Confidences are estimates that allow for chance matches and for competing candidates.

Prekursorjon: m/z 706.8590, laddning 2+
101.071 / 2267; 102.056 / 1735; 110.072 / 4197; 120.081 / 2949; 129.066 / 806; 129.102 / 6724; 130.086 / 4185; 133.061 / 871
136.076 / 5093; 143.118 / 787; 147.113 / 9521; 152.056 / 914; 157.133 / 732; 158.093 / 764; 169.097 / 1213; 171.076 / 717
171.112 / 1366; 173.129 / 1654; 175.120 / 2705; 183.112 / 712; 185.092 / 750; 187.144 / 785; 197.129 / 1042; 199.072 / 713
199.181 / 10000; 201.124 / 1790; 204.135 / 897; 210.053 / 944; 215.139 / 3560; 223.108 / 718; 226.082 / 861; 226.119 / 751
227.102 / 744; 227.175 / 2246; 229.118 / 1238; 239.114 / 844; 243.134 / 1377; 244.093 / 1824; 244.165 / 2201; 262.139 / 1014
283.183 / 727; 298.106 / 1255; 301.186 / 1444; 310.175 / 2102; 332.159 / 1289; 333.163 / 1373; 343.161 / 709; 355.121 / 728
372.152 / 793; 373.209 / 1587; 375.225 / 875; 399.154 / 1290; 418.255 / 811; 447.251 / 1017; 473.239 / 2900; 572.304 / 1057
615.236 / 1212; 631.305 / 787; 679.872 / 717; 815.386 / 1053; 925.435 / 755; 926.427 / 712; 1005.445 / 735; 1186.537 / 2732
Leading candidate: LIDQQNEVYYK [99%]
PTMs: none; Molecular formula: C64H97N15O21; Theoretical neutral mass: 1411.6983 Da; Error: +3.6 ppm; Explained intensity: 48%; Bond coverage: 6 of 10; Source protein: UAS domain-containing protein (ubc-23, Q18288); Protein positions: 311-321; Order taken from the database: D3-Q5, N6-E7
Peak assignments:
  147.11 y1 +K
  310.18 y2 +Y
  473.24 y3 +Y
  572.30 y4 +V
  815.39 y6 +NE
  1186.54 y9 +DQQ
  227.18 b2 +LI
  129.10 y1-H2O
  130.09 y1-NH3
  925.44 y7-H2O
  926.43 y7-NH3
  199.18 a2
  343.16 int(NEV)
  372.15 int(DQQ)
  101.07 imm Q
  102.06 imm E
  136.08 imm Y

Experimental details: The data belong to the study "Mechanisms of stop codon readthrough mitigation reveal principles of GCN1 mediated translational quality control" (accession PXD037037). Species listed for the study: Caenorhabditis elegans and Homo sapiens. Peptides were produced with trypsin as the protease. The instrument in this experiment was Q Exactive HF; ions were fragmented by HCD.